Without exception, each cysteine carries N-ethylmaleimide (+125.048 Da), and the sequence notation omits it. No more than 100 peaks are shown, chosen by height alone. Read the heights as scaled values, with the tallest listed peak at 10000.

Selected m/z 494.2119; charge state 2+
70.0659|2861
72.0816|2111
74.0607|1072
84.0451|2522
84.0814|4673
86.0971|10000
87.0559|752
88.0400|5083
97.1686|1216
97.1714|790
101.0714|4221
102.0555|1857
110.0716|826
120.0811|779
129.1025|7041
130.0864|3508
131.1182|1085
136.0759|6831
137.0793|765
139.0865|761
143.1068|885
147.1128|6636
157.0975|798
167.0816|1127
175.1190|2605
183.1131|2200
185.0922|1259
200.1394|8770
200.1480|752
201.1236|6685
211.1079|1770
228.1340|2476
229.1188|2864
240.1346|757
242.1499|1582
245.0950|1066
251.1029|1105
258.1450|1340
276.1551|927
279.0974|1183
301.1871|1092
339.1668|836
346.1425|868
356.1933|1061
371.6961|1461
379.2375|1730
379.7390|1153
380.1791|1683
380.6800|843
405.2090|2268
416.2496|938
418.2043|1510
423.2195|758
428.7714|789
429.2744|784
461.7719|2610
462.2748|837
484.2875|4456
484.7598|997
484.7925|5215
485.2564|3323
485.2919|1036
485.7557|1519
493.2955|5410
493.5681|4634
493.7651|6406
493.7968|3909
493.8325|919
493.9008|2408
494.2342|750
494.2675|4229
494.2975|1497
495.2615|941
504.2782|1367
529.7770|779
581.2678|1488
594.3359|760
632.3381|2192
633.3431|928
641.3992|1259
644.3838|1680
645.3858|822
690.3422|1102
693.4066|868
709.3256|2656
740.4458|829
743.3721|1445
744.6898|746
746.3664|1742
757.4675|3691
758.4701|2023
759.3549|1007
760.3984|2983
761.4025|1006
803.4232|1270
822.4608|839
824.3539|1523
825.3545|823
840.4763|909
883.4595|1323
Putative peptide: YDQYQDR
Confidence: high, 90%
Molecular formula: C42H58N12O16
Calculated mass: 986.4094 Da
Explained intensity: 15%
Backbone bonds with an ion: 5 of 6
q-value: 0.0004
Protein: Serine/threonine-protein phosphatase 4 regulatory subunit 3 (flfl, Q9VFS5)
Location: 630-636
Measured neutral mass: 986.409 Da
Fragment assignments:
175.1190 → y1
418.2043 → y3
581.2678 → y4
709.3256 → y5
824.3539 → y6
279.0974 → b2
251.1029 → a2
84.0451 → Imm-Q-NH3
88.0400 → Imm-D
101.0714 → Imm-Q
136.0759 → Imm-Y
137.0793 → Imm-Y M+1
825.3545 → y6 M+1
Probable co-eluting peptide: NLQQVSNGK, charge 2, m/z 494.26; its peaks: y1 147.1128, b2 228.1340, b3 356.1933, y4 405.2090, y5 504.2782, y6 632.3381, y7 760.3984

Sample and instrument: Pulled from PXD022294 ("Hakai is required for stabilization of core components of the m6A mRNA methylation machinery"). Sample from Drosophila melanogaster. The sample: strain: S2R+; material: cells; genotype: control knockdown (lacZ dsRNA). The proteins had been digested by trypsin. These are HCD spectra acquired on Q Exactive Plus.